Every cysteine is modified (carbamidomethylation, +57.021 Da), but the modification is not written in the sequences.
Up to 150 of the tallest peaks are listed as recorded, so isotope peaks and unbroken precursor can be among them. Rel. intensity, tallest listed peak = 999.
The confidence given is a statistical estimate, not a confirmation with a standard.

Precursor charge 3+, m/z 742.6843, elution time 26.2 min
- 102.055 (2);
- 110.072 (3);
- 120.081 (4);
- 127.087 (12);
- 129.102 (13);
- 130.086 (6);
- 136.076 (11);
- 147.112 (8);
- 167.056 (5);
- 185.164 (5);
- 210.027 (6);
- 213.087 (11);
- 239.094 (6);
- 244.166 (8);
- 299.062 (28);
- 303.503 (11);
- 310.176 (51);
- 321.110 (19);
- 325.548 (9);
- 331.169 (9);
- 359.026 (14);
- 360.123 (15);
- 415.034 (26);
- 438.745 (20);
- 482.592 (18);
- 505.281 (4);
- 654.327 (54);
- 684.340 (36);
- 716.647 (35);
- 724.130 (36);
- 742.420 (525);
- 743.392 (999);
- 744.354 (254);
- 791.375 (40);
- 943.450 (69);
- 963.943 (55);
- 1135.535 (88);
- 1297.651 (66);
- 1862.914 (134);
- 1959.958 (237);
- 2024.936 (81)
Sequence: AMPDM[+15.9949]LM[+15.9949]IRPAGGNETAGAYK
Match confidence: likely
Alternatives: AM[+15.9949]PDM[+15.9949]LMIRPAGGNETAGAYK [unlikely]; AM[+15.9949]PDMLM[+15.9949]IRPAGGNETAGAYK [unlikely]
Positional isomers that this scan does not fully resolve.
Protein match: transketolase (CHLRE_02g080200v5, A8IAN1)
Position in protein: 537-557
Fragment annotation, taking the likeliest candidate: 147.112 y1; 310.176 y2; 1135.535 y12; 129.102 y1-H2O; 130.086 y1-NH3; 1862.914 y18-CH4SO; 1959.958 y19-CH4SO; 360.123 int PDM[+15.9949]; 102.055 imm(E); 136.076 imm(Y)

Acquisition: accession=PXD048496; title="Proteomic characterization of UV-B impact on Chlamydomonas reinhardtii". Sampled organism(s): Chlamydomonas reinhardtii. Recorded for this sample: material: cells, membrane-enriched pellet; treatment: control (UV-B blocked); time: 16 h; medium: High Salt Medium. The proteins underwent trypsin digestion. What were the spectra measured on? Q Exactive HF.